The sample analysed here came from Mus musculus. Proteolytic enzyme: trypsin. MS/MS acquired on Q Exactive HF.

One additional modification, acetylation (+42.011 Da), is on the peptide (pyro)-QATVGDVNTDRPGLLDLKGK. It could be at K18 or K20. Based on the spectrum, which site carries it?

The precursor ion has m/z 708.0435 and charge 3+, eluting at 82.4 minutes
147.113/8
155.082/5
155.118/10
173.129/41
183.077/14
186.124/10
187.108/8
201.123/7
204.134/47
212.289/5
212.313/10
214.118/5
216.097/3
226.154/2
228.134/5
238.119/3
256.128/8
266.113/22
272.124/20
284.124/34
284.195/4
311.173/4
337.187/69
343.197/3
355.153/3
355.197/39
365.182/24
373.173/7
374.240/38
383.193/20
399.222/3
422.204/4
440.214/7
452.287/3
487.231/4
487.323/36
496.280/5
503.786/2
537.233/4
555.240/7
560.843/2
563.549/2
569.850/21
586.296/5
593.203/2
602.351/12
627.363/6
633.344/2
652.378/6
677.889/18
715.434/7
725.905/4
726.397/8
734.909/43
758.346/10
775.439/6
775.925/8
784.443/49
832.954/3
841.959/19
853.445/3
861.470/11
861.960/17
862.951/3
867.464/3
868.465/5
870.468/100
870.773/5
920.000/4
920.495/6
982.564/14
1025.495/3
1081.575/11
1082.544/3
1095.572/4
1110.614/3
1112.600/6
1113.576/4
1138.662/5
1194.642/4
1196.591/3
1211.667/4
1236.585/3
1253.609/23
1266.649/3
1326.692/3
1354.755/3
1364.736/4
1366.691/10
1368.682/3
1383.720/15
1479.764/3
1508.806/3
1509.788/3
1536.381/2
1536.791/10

Modification at K18 explains y1 at 147.113 and y2 at 204.134; modification at K20 does not. (pyro)-QATVGDVNTDRPGLLDLK(ac)GK, with K18 as the site.

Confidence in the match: confident
Peak assignments:
147.113: y1
155.082: a2
173.129: TV-CO internal
183.077: b2
186.124: y2-H2O
187.108: y2-NH3
201.123: TV internal
204.134: y2
214.118: VN internal
216.097: NT internal
228.134: K(ac)G internal
256.128: a3
266.113: b3-H2O
272.124: VGD internal
284.124: b3
284.195: LK(ac) internal
355.197: a4
365.182: b4-H2O
373.173: TVGD internal
374.240: y3
383.193: b4
399.222: DLK(ac) internal
422.204: b5-H2O
440.214: b5
487.323: y4
496.280: PGLLD internal
537.233: b6-H2O
555.240: b6
560.843: y10-H2O^2
569.850: y10^2
602.351: y5
627.363: y11^2
677.889: y12^2
715.434: y6
725.905: y13-H2O^2
726.397: y13-NH3^2
734.909: y13^2
775.439: y14-H2O^2
775.925: y14-NH3^2
784.443: y14^2
832.954: y15-H2O^2
841.959: y15^2
861.470: y16-H2O^2
861.960: y16-NH3^2
870.468: y16^2
920.000: y17^2
920.495: y17^2 13C